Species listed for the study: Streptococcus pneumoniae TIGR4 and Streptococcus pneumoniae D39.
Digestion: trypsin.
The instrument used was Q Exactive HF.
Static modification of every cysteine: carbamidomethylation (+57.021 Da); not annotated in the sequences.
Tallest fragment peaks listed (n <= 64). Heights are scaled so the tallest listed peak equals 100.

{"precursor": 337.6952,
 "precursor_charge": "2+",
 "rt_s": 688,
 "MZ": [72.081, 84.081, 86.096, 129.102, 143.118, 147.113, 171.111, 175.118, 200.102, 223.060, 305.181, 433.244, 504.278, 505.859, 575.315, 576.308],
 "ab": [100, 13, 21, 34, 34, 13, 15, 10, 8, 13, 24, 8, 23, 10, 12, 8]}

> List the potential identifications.
VAAQSAK
Match confidence: 99%

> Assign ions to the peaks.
[(147.113, "y1"), (305.181, "y3"), (433.244, "y4"), (504.278, "y5"), (575.315, "y6"), (171.111, "b2"), (129.102, "y1-H2O"), (143.118, "a2"), (200.102, "int AQ"), (72.081, "V immonium"), (84.081, "K-NH3 immonium")]

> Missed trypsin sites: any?
No, none.

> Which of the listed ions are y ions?
y1, y3, y4, y5 and y6.

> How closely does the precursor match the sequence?
The mass error is -0.1 ppm, as the calculated m/z is 337.6952.

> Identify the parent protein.
Transcription termination/antitermination protein NusA (nusA, A0A0H2ZL13, Streptococcus pneumoniae), residues 105 to 111; the same sequence is also encoded elsewhere (other genes: 1).